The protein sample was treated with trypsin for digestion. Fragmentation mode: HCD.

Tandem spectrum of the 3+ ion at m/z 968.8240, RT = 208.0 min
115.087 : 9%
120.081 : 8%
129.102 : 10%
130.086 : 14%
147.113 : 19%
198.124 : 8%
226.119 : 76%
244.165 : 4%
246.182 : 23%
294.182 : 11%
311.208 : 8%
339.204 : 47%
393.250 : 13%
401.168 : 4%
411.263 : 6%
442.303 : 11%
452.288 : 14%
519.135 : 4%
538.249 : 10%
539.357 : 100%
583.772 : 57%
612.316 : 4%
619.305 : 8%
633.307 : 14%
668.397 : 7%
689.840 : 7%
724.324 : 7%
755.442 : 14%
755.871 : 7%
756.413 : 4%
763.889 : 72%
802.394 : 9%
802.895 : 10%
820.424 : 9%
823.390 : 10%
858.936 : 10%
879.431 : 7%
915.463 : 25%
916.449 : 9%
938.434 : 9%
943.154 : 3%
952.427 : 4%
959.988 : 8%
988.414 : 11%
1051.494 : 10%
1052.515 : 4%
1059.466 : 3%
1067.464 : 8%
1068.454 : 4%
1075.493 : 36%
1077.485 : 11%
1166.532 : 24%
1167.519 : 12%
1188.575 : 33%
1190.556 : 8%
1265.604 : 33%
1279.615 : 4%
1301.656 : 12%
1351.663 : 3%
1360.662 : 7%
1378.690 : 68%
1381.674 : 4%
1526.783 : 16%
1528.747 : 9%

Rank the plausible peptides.
VN(deam)GEVSHVDIDVLPQIIC(cam)C(cam)SEPPVVK [99%]

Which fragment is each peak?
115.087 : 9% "unknown"
120.081 : 8% "unknown"
129.102 : 10% "y1-H2O"
130.086 : 14% "y1-NH3"
147.113 : 19% "y1"
198.124 : 8% "internal PQ-CO"
226.119 : 76% "internal PQ"
244.165 : 4% "unknown"
246.182 : 23% "y2"
294.182 : 11% "internal PPV"
311.208 : 8% "unknown"
339.204 : 47% "internal LPQ"
393.250 : 13% "internal PPVV"
401.168 : 4% "b4"
411.263 : 6% "unknown"
442.303 : 11% "y4"
452.288 : 14% "internal LPQI"
519.135 : 4% "unknown"
538.249 : 10% "y9++"
539.357 : 100% "y5"
583.772 : 57% "b11++"
612.316 : 4% "internal PQIIC(cam)"
619.305 : 8% "unknown"
633.307 : 14% "b12++"
668.397 : 7% "y6"
689.840 : 7% "b13++"
724.324 : 7% "b7"
755.442 : 14% "y7"
755.871 : 7% "unknown"
756.413 : 4% "unknown"
763.889 : 72% "y13++"
802.394 : 9% "b15++"
802.895 : 10% "b15++ M+1"
820.424 : 9% "y14++"
823.390 : 10% "b8"
858.936 : 10% "b16++"
879.431 : 7% "unknown"
915.463 : 25% "y8"
916.449 : 9% "unknown"
938.434 : 9% "b9"
943.154 : 3% "unknown"
952.427 : 4% "unknown"
959.988 : 8% "unknown"
988.414 : 11% "unknown"
1051.494 : 10% "b10"
1052.515 : 4% "unknown"
1059.466 : 3% "unknown"
1067.464 : 8% "unknown"
1068.454 : 4% "unknown"
1075.493 : 36% "y9"
1077.485 : 11% "unknown"
1166.532 : 24% "b11"
1167.519 : 12% "unknown"
1188.575 : 33% "y10"
1190.556 : 8% "unknown"
1265.604 : 33% "b12"
1279.615 : 4% "unknown"
1301.656 : 12% "y11"
1351.663 : 3% "unknown"
1360.662 : 7% "b13-H2O"
1378.690 : 68% "b13"
1381.674 : 4% "unknown"
1526.783 : 16% "y13"
1528.747 : 9% "unknown"